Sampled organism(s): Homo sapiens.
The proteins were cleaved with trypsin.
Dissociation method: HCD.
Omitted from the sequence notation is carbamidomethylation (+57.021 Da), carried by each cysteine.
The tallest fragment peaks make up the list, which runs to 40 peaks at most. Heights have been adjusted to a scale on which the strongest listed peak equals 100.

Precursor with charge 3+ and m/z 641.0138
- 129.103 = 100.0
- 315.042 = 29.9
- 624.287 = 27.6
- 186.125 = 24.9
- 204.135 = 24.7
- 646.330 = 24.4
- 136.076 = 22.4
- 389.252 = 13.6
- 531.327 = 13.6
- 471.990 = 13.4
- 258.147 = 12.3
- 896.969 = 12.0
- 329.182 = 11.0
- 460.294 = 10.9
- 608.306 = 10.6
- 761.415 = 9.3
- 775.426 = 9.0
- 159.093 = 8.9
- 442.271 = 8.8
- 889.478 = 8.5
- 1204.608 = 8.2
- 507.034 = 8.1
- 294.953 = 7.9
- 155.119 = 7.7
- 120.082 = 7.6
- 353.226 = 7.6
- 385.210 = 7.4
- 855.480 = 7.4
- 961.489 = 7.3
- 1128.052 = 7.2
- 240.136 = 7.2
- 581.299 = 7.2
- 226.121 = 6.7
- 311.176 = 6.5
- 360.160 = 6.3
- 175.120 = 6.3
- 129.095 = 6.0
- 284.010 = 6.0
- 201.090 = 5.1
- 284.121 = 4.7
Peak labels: 204.135 y2+, 389.252 y4+, 531.327 y6+, 761.415 y8+, 889.478 y9+, 1204.608 y11+, 896.969 y16++, 460.294 b4+, 129.103 y1-H2O+, 186.125 y2-H2O+, 120.082 immonium F, 159.093 immonium W
First choice: KALFEKWEQETAAGKGK (confidence 99%)
Elemental formula: C87H137N23O26; Monoisotopic mass: 1920.0105 Da; Precursor error: +4.7 ppm; Matched intensity: 45%; Measured neutral mass: 1920.020 Da; Order not fixed by the main ion series: A2-F4, E5-K6, W7-E8, E10-T11, G14-K15, G16-K17